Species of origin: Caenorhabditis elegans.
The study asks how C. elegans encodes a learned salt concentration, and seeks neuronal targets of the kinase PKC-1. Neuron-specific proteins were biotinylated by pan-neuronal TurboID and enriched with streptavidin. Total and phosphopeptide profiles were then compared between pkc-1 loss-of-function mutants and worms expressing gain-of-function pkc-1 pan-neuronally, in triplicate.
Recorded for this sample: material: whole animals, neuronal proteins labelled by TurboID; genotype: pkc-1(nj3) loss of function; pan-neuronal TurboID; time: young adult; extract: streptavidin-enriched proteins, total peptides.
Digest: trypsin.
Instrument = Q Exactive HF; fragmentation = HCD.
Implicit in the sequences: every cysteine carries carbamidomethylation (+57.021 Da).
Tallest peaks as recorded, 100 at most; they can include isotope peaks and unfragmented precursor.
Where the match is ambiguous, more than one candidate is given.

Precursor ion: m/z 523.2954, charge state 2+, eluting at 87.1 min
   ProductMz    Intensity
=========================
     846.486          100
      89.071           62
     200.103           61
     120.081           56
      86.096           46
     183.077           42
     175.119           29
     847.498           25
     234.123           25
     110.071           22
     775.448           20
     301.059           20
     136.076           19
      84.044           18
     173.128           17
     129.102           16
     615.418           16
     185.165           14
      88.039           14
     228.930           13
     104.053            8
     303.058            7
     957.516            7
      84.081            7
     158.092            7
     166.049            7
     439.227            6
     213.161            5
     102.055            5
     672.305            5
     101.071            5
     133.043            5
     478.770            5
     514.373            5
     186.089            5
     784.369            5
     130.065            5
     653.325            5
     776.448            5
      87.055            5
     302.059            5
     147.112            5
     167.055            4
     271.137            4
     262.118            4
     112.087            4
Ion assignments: 84.044 = immonium Q-17; 86.096 = immonium L/I; 101.071 = immonium Q; 112.087 = immonium R-17; 133.043 = immonium C(cam); 158.092 = y1-17; 175.119 = y1; 183.077 = b2-17; 200.103 = b2; 271.137 = b3; 478.770 = y8-18^2+; 514.373 = y4; 615.418 = y5; 775.448 = y6; 776.448 = y6 13C; 846.486 = y7; 957.516 = y8-17
Suggested sequence: AQACTLLLR [99%]
Modified residues: only the fixed ones; Calculated monoisotopic mass: 1044.5750 Da; Mass error: +1.2 ppm; Intensity explained: 49%; Source protein: T-complex protein 1 subunit eta (cct-7, Q9TZS5); Organism: Caenorhabditis elegans